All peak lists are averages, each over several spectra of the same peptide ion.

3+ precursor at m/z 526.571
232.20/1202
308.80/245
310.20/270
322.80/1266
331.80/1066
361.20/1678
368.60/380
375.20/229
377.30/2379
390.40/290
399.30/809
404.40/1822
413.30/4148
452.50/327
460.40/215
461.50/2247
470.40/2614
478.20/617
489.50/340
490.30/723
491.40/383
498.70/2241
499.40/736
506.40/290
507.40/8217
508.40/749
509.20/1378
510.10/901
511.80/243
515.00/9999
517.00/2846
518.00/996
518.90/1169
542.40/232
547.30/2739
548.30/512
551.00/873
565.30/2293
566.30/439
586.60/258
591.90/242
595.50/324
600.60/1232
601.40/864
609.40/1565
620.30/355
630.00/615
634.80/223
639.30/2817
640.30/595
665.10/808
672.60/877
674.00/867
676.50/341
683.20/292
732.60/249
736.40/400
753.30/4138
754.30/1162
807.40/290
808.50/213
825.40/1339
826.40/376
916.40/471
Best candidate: AHTPASPYNDYEGR - very high, 99%
Elemental formula: C68H96N20O24
Calculated mass: 1576.6906 Da
Explained intensity: 58%
Bond coverage: 8 of 13
Identified fragments: 232.20: y2, 361.20: y3, 639.30: y5, 753.30: y6, 377.30: y6++, 916.40: y7, 507.40: y8++, 551.00: y9++, 634.80: y11++, 310.20: b3, 478.20: b5, 565.30: b6, 331.80: b7++, 825.40: b8, 413.30: b8++, 470.40: b9++, 609.40: b11++, 674.00: b12++, 547.30: b6-H2O, 322.80: b7-H2O++, 807.40: b8-H2O, 404.40: b8-H2O++, 518.90: b10-H2O++, 548.30: b6-H2O 13C, 566.30: b6 13C, 640.30: y5 13C, 754.30: y6 13C, 826.40: b8 13C

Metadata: Taxon: Rattus norvegicus. Note that fragmentation was by CID. Fragment tolerance: 0.5 m/z.